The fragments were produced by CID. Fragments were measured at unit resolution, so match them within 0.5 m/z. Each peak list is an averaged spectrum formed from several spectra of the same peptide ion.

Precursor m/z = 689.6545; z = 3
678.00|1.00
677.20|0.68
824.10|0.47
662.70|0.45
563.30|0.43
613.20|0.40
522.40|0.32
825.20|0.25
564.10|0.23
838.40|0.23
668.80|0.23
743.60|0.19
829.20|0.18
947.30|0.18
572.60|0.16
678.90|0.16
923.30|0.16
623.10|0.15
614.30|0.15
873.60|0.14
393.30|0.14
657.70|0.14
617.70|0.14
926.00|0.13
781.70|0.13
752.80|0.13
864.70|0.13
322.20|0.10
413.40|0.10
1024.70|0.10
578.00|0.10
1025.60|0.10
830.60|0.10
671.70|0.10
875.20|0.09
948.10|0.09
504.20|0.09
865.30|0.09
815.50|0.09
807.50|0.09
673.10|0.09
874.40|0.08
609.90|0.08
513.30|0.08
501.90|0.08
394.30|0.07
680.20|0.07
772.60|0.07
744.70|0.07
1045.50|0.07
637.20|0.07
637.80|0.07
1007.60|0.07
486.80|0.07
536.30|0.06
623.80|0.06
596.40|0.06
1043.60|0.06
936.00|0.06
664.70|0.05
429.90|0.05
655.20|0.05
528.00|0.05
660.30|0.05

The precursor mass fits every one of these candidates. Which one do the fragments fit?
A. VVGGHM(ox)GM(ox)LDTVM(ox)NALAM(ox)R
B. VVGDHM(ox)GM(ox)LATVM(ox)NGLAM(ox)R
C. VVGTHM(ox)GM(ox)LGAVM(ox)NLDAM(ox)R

Select B (VVGDHM(ox)GM(ox)LATVM(ox)NGLAM(ox)R). Matched b and y fragment ions: 6 for A, 18 for B and 4 for C.

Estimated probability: 0.99
Peak identities: 322.20 = y2, 486.80 = b9^2+, 522.40 = b10^2+, 563.30 = y5, 572.60 = b11^2+, 613.20 = b12-18^2+, 637.20 = b6-18, 655.20 = b6, 677.20 = y6, 678.00 = y12^2+, 752.80 = b14^2+, 781.70 = b15^2+, 824.10 = y7, 825.20 = y7 isotope, 873.60 = b17^2+, 923.30 = y8, 947.30 = b18^2+